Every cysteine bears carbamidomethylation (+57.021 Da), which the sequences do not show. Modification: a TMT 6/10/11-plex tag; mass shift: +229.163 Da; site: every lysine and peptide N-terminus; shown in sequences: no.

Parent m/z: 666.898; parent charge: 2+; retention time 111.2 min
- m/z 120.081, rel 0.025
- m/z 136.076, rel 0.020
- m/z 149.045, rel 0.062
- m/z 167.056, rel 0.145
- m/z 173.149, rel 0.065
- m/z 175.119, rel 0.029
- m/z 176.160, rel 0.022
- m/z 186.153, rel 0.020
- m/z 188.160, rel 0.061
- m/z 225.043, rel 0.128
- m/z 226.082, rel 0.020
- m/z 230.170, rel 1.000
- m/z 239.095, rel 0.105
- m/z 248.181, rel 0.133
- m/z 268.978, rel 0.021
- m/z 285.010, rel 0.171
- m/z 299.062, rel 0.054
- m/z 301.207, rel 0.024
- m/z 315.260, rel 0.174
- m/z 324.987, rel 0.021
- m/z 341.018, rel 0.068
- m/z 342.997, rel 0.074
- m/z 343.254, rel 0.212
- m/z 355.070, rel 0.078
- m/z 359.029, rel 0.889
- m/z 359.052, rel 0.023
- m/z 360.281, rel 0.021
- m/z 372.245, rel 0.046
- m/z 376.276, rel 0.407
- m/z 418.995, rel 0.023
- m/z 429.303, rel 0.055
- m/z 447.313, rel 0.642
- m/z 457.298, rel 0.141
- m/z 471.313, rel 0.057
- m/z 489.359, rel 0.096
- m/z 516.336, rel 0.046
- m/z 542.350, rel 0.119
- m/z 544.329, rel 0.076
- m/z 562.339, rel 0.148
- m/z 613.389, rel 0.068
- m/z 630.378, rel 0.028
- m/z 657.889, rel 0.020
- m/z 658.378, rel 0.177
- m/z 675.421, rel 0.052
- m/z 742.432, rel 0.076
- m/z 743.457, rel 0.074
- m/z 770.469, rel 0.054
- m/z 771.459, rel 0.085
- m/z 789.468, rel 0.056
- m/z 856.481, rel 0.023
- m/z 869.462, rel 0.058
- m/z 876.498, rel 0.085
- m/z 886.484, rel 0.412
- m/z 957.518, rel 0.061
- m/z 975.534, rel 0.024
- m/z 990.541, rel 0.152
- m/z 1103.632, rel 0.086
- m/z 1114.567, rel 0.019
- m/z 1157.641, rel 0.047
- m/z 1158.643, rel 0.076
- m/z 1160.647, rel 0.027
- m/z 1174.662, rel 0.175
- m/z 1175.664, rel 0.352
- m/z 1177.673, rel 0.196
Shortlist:
  LNSNLDAK [almost certain]
Calculated mass: 1331.7815 Da
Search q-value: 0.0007
Protein: Envoplakin (EVPL, Q92817)
Residues whose order the peaks leave open: none
Peak labels: y1 +K = 376.276, y2 +A = 447.313, y3 +D = 562.339, y4 +L = 675.421, y5 +N = 789.468, y6 +S = 876.498, y7 +N = 990.541, b1 +L = 343.254, b2 +N = 457.298, b3 +S = 544.329, b4 +N = 658.378, b5 +L = 771.459, b6 +D = 886.484, b7 +A = 957.518, b6-NH3 = 869.462, a1 = 315.260, a2 = 429.303, a3 = 516.336, a4 = 630.378, a5 = 743.457, prec-H2O++ = 657.889, cleaved tag = 230.170

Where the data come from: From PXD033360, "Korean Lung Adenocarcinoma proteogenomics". organism=Homo sapiens. Sample conditions: material: lung tissue; clinical group: never-smoker lung adenocarcinoma without EGFR or ALK alteration; extract: tryptic peptides, high-pH reversed-phase fraction, global proteome; fraction: 2. Proteins were subjected to digestion with trypsin. Instrument: Q Exactive (fragmentation by HCD).